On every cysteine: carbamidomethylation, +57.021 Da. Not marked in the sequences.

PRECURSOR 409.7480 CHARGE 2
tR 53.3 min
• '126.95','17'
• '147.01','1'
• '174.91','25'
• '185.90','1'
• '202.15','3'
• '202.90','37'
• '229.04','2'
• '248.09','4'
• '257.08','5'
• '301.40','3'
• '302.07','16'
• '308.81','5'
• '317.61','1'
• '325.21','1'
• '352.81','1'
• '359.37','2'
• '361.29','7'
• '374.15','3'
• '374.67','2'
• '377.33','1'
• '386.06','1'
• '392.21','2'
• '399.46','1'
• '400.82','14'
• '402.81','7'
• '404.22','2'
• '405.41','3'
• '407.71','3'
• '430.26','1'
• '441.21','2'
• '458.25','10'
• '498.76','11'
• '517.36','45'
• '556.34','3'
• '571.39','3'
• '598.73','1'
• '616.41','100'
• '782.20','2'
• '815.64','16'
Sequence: AMVGVLTK (confidence 99%)
PTMs: none
Theoretical neutral mass: 817.4732 Da
Error: +10.1 ppm
Matched intensity: 74%
Backbone bonds with an ion: 5 of 7
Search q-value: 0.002
Organism: Desulfonema magnum
Peak labels: a2 (174.91); b2 (202.90); y2 (248.09); b3 (302.07); y6^2 (308.81); y3 (361.29); y7^2 (374.15); precursor-H2O^2 (400.82); b5-NH3 (441.21); b5 (458.25); y5 (517.36); b6 (571.39); y6 (616.41)

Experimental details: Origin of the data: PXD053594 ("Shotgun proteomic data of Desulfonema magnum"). Taxon: Desulfonema magnum str. Montpellier. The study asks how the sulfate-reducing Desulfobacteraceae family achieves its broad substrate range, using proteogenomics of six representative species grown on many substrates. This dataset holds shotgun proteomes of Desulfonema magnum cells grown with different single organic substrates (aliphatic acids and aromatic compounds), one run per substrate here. Sample details: material: cells; medium: 4-hydroxybenzoate; extract: whole-cell lysate, in-solution tryptic digest (shotgun). Proteolytic enzyme: trypsin. The mass spectrometer was Bruker Daltonics amaZon series. Fragment tolerance: 0.5 m/z.